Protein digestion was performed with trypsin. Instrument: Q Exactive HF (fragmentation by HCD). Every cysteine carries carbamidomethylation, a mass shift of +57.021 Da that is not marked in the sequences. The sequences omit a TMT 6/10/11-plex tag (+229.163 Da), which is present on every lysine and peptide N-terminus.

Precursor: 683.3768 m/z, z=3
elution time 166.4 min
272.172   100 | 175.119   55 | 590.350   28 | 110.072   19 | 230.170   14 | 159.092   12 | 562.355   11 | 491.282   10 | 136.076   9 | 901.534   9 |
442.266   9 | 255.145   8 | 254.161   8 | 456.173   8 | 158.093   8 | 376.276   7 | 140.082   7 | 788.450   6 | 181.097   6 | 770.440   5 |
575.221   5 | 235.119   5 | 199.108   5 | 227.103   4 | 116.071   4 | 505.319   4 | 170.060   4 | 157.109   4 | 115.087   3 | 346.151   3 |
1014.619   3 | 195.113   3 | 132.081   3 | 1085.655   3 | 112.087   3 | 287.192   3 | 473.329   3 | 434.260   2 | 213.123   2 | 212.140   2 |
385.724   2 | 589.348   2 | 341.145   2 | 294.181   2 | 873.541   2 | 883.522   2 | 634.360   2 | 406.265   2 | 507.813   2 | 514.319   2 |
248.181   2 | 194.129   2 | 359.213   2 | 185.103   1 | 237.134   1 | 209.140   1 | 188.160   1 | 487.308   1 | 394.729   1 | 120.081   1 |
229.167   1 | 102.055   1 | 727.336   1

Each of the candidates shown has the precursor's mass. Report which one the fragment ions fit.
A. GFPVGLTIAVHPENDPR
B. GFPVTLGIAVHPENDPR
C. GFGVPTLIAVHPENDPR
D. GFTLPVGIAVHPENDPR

It's C: GFGVPTLIAVHPENDPR.

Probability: 99%
Ions assigned: 272.172 = y2, 175.119 = y1, 590.350 = b4, 110.072 = immonium H, 230.170 = cleaved tag, 562.355 = a4, 491.282 = b3, 901.534 = b7, 255.145 = y2-NH3, 254.161 = y2-H2O, 456.173 = int(PEND), 158.093 = y1-NH3, 788.450 = b6, 181.097 = int(PT-H2O), 770.440 = b6-H2O, 235.119 = int(HP), 199.108 = int(PT), 227.103 = int(PE), 157.109 = y1-H2O, 1014.619 = b8, 1085.655 = b9, 112.087 = immonium R-NH3, 287.192 = b1, 434.260 = b2, 341.145 = int(PEN), 873.541 = a7, 883.522 = b7-H2O, 406.265 = a2, 237.134 = int(VH), 209.140 = int(VH-CO), 120.081 = immonium F, 102.055 = immonium E, 727.336 = y6